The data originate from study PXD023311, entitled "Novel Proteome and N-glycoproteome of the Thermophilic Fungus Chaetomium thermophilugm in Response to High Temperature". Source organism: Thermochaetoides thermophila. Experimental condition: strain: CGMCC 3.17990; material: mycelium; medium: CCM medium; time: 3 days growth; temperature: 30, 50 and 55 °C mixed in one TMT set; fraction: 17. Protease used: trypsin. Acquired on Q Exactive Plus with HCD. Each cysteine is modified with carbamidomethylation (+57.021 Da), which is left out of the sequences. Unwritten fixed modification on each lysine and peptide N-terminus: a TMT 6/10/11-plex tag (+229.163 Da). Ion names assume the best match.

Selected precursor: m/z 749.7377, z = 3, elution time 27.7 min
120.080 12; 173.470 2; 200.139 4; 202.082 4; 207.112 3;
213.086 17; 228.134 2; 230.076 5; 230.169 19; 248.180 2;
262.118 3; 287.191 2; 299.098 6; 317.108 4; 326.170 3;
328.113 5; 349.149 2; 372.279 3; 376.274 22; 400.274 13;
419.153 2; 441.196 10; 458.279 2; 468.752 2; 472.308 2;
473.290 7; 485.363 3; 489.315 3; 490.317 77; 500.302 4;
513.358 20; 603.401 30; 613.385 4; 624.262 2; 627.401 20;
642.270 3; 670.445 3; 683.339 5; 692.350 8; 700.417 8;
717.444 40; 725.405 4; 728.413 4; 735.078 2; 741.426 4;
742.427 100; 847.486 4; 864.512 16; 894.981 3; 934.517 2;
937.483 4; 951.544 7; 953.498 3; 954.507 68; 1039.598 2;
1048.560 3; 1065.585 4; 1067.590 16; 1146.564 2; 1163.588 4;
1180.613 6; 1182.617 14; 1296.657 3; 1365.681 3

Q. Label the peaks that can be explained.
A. 120.08 immonium F | 200.14 internal IN-CO | 202.08 internal NS | 213.09 internal DP | 228.13 internal IN | 230.08 internal ND | 230.17 cleaved tag | 262.12 internal FN | 287.19 b1 | 299.10 internal DNS-H2O | 317.11 internal DNS | 326.17 internal PDI | 328.11 internal DPD | 349.15 internal NSF | 372.28 a2 | 376.27 y1 | 400.27 b2 | 441.20 internal DPDI | 472.31 y2-H2O | 473.29 y2-NH3 | 485.36 a3 | 490.32 y2 | 513.36 b3 | 603.40 y3 | 627.40 b4 | 642.27 internal PDIDNS | 700.42 y4-NH3 | 717.44 y4 | 725.41 b5-NH3 | 742.43 b5 | 847.49 y5-NH3 | 864.51 y5 | 934.52 y6-NH3 | 937.48 b7-NH3 | 951.54 y6 | 954.51 b7 | 1039.60 a8 | 1048.56 y7-NH3 | 1065.59 y7 | 1067.59 b8 | 1163.59 y8-NH3 | 1180.61 y8 | 1182.62 b9 | 1296.66 b10 | 1365.68 b11-H2O

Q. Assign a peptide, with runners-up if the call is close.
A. GLINDPDIDNSFNINK
Posterior probability: 0.99